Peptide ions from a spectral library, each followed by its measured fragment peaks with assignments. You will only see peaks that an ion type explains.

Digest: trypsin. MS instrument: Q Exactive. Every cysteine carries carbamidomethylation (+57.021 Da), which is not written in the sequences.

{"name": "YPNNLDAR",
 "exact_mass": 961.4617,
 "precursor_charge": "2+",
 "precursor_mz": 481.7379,
 "peaks": [[136.075, 83.3, "immonium Y"], [158.092, 7.8, "y1-NH3"], [159.076, 1.5, "internal-DA-CO"], [175.119, 20.8, "y1"], [187.072, 1.8, "internal-DA"], [212.102, 20.6, "internal-PN"], [228.133, 2.0, "internal-NL"], [229.093, 3.1, "internal-NN"], [233.128, 7.4, "a2"], [246.155, 100.0, "y2"], [261.121, 1.9, "b2"], [326.145, 8.8, "internal-PNN"], [343.169, 1.8, "y3-H2O"], [344.155, 2.2, "y3-NH3"], [361.180, 11.5, "y3"], [474.263, 7.4, "y4"], [554.254, 10.4, "internal-PNNLD"], [571.281, 6.3, "y5-NH3"], [588.310, 24.1, "y5"], [685.328, 17.2, "y6-NH3"], [702.351, 56.8, "y6"], [782.376, 3.6, "y7-NH3"], [799.407, 46.9, "y7"]]}
Reliability: 99%